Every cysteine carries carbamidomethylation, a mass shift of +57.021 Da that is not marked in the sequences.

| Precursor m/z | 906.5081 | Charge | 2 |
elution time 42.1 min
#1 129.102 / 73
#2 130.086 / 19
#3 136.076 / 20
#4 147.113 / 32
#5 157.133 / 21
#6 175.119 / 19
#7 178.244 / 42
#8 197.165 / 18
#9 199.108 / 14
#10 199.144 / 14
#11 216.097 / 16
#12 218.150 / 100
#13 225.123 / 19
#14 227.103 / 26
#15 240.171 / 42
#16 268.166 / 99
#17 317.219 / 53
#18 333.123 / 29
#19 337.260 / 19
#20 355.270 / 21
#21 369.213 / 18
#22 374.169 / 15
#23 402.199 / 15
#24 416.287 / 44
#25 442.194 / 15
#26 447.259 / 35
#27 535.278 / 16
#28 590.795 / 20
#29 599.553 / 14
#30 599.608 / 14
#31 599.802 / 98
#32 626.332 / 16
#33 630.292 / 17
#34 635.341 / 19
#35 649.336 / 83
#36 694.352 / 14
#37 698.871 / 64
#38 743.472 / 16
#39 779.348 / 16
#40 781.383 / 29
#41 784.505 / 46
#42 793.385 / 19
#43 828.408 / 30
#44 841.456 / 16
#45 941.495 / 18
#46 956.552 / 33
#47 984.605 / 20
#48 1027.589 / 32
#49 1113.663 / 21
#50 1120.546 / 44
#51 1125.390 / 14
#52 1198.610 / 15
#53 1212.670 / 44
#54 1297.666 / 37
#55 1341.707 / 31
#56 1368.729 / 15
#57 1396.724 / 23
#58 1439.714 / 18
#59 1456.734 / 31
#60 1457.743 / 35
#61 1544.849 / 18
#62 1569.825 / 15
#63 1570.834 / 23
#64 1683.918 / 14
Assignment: [+26.0157]-LQTDSKELQEVVVVAK
Assignment confidence: 70%
Peak annotations:
218.150	y2
268.166	b2
599.802	b10^2
649.336	b11^2
129.102	y1-H2O
698.871	b12^2
317.219	y3
416.287	y4
240.171	a2
1297.666	b11
147.113	y1
828.408	b7
1396.724	b12
1113.663	y10
590.795	b10-H2O^2
984.605	y9
130.086	y1-NH3
1544.849	y14
369.213	b3
941.495	b8
535.278	b9^2
743.472	y7
1368.729	a12
199.144	internal VV

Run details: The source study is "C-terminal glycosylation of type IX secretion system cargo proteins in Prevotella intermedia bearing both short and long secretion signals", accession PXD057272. In terms of species, the sample is from Prevotella intermedia ATCC 25611 = DSM 20706. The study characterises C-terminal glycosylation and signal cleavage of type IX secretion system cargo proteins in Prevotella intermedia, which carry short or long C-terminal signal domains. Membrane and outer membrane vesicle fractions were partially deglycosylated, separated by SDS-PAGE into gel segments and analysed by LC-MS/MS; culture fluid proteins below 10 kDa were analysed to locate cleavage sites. Conditions of this sample: strain: ATCC 25611; medium: brain-heart infusion and tryptic soy broth with hemin, vitamin K and cysteine; time: 24 h growth. Cleaved with trypsin. The measurements were made on Orbitrap Fusion Lumos.